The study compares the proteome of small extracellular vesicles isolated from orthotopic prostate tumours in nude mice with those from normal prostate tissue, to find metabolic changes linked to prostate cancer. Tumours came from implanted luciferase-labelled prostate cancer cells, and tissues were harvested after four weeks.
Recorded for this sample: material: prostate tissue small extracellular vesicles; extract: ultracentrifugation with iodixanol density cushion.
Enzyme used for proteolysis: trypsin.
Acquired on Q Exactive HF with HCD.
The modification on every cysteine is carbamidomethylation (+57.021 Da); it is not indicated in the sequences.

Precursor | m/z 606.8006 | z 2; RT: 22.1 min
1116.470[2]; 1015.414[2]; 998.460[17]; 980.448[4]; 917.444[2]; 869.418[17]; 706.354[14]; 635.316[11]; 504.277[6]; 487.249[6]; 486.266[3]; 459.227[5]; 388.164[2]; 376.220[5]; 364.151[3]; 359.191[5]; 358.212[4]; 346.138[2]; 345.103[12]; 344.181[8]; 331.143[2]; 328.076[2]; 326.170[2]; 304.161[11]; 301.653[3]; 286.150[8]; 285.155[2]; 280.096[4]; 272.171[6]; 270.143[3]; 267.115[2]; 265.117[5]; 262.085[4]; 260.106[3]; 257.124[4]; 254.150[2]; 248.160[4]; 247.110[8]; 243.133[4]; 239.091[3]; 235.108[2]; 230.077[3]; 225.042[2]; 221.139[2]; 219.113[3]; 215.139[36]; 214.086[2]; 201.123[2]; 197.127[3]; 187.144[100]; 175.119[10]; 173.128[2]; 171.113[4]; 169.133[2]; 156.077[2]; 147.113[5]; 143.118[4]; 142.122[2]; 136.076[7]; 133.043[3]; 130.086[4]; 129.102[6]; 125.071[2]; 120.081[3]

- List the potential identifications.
  TLEYAMQQTK
Probability correct: 99%

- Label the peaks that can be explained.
  a2 at 187.144; b2 at 215.139; y8 at 998.460; y7 at 869.418; y6 at 706.354; y5 at 635.316; b3 at 344.181; imm Y at 136.076; y1-H2O at 129.102; y4-NH3 at 487.249; y4 at 504.277; y1 at 147.113; y3-NH3 at 359.191; y3 at 376.220; y8-H2O at 980.448; y2 at 248.160; int. QQ at 257.124; y1-NH3 at 130.086; int. LE at 243.133; int. EYA at 364.151; int. MQ at 260.106; b2-H2O at 197.127; y4-H2O at 486.266; int. AMQ at 331.143; int. EYA-H2O at 346.138; int. MQQ at 388.164; b3-H2O at 326.170; int. YA at 235.108

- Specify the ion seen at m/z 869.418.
  For m/z 869.418, the assignment is y7: the last 7 residues (YAMQQTK), charge 1+.